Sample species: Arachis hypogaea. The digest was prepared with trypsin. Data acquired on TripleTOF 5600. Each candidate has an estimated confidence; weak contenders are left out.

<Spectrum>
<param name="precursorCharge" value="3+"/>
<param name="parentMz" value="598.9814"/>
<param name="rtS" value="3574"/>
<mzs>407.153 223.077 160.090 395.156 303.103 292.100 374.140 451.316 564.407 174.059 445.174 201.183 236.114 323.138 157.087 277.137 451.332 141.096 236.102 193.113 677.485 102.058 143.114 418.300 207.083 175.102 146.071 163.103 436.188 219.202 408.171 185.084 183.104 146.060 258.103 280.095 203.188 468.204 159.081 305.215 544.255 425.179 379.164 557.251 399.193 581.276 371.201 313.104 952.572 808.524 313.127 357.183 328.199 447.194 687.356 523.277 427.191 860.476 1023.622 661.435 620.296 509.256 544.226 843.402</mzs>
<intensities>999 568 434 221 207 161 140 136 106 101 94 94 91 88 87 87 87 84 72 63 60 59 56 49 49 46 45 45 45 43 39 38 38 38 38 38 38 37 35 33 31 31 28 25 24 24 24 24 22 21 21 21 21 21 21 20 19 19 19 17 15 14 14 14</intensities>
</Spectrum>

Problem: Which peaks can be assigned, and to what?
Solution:
ion	m/z
b1	174.06
b2	303.10
tag ion	305.22
b3	374.14
b4	445.17
y1	451.32
y2	564.41
y3	677.49
y4	808.52
b8	843.40
y6	952.57
y7	1023.62

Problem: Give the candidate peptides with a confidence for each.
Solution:
- [+42.0106]-MEAAVIDAGSMLLK[+304.2054] (0.99)

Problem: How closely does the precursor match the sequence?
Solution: The calculated m/z equals 598.9931; accordingly, the error equals -19.5 ppm.

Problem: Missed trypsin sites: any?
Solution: No, none.